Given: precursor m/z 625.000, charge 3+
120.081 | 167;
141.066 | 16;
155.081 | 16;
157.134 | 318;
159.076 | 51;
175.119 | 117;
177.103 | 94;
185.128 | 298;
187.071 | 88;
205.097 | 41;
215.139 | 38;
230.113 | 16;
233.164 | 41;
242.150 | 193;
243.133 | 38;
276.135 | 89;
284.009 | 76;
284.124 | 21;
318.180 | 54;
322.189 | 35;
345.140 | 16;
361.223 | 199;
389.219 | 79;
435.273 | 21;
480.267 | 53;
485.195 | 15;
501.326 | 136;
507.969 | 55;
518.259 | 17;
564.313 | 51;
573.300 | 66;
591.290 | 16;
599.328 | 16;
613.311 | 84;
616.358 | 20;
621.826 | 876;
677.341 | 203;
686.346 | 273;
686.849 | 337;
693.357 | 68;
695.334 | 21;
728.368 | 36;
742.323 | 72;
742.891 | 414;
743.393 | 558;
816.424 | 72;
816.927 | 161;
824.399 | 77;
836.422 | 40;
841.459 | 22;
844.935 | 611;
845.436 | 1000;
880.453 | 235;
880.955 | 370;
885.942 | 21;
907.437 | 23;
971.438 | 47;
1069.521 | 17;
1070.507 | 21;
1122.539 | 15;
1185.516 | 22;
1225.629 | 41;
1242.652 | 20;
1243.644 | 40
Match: LAGFIEPGETIEDAVRR - confident, 99%
PTMs: none; Elemental formula: C82H133N23O27; Matched intensity: 87%; Backbone bonds with an ion: 11 of 16; Protein: NAD-capped RNA hydrolase NUDT12 (NUDT12, Q9BQG2); Taxon: Homo sapiens; Precursor neutral mass: 1871.978 Da
Identified fragments: F immonium (120.081) | internal-PG (155.081) | a2 (157.134) | y1 (175.119) | internal-GF-CO (177.103) | b2 (185.128) | internal-GF (205.097) | internal-TI (215.139) | b3 (242.150) | internal-IE (243.133) | internal-AGF (276.135) | internal-EPG (284.124) | internal-GFI (318.180) | a4 (361.223) | b4 (389.219) | y8 2+ (480.267) | y4 (501.326) | y10 2+ (573.300) | y5-NH3 (599.328) | y11-NH3 2+ (613.311) | y5 (616.358) | y11 2+ (621.826) | y12-H2O 2+ (677.341) | y12 2+ (686.346) | y12 2+ isotope (686.849) | y6-NH3 (728.368) | y13 2+ (742.891) | y13 2+ isotope (743.393) | y14 2+ (816.424) | y15-NH3 2+ (836.422) | y7-NH3 (841.459) | y15 2+ (844.935) | y15 2+ isotope (845.436) | y16 2+ (880.453) | y16 2+ isotope (880.955) | y11-NH3 (1225.629) | y11 (1242.652)
Further peaks fit a co-eluting peptide: GEISATQDVM[Oxidation]MEEIFR (3+), giving b2 (187.071) | y2 (322.189) | y3 (435.273) | y4 (564.313) | y5 (693.357) | y6 (824.399) | y7 (971.438) | y8 (1070.507)

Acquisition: The sample comes from Homo sapiens. Which fragmentation method? HCD.